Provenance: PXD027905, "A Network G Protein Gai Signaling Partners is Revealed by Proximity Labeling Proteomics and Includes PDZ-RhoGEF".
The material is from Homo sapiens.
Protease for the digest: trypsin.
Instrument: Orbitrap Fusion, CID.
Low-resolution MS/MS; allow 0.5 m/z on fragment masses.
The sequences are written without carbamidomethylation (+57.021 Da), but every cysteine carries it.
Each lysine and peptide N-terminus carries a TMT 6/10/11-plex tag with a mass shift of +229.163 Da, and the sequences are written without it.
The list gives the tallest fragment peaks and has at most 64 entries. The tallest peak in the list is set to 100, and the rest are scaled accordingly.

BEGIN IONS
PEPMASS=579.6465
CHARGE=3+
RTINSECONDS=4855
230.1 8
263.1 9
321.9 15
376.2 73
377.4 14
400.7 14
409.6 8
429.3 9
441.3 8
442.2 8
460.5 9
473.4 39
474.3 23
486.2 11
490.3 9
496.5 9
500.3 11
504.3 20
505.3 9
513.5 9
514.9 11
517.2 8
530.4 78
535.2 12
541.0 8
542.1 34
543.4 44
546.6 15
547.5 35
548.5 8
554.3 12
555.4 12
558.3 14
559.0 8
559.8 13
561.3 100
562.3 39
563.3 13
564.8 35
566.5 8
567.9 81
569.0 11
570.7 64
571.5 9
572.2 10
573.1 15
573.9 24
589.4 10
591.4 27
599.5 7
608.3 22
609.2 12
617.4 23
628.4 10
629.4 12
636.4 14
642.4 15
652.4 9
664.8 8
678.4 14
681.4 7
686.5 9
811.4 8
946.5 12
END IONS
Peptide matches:
- EMAQQELSSQK (prob. 0.99)
Mods: only the fixed ones; Calculated mass: 1735.9180 Da; Cleavages seen: 7 of 10; From protein: Kinesin-like protein KIF14 (KIF14, Q15058); Protein's organism: Homo sapiens
Fragment ions: 376.2 y1 | 504.3 y2 | 591.4 y3 | 678.4 y4 | 490.3 b2 | 561.3 b3 | 946.5 b6 | 473.4 b6++ | 530.4 b7++ | 617.4 b9++ | 564.8 b8-H2O++ | 608.3 b9-H2O++ | 377.4 y1 iso1 | 505.3 y2 iso1 | 562.3 b3 iso1